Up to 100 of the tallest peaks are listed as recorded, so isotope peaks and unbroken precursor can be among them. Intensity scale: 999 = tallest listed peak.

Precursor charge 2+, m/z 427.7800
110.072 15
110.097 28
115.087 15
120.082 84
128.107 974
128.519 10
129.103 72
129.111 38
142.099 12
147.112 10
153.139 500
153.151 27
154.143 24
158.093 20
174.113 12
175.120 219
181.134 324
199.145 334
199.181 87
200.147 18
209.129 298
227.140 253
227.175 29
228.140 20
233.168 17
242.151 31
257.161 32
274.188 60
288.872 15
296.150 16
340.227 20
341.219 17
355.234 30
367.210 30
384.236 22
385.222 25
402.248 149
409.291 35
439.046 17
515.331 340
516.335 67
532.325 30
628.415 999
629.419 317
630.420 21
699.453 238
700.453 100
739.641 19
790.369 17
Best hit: (ac)-LALLQVR (0.90)
Molecular formula: C39H71N11O10
Share of listed intensity explained: 78%
Cleavages seen: 6 of 6
Measured neutral mass: 853.545 Da
Peak labels: 175.120 y(1) | 274.188 y(2) | 402.248 y(3) | 515.331 y(4) | 628.415 y(5) | 699.453 y(6) | 227.140 b(2) | 340.227 b(3) | 158.093 y(1)-NH3 | 257.161 y(2)-NH3 | 384.236 y(3)-H2O | 385.222 y(3)-NH3 | 209.129 b(2)-H2O | 128.107 a(1) | 199.145 a(2) | 199.181 internal LL-CO | 227.175 internal LL | 242.151 internal LQ | 341.219 internal LQV | 355.234 internal LLQ | 129.111 a(1)+i | 200.147 a(2)+i | 516.335 y(4)+i | 629.419 y(5)+i | 630.420 y(5)+2i | 700.453 y(6)+i

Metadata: Sample source (organism): Homo sapiens. Cleavage enzyme: trypsin. The method of fragmentation was HCD.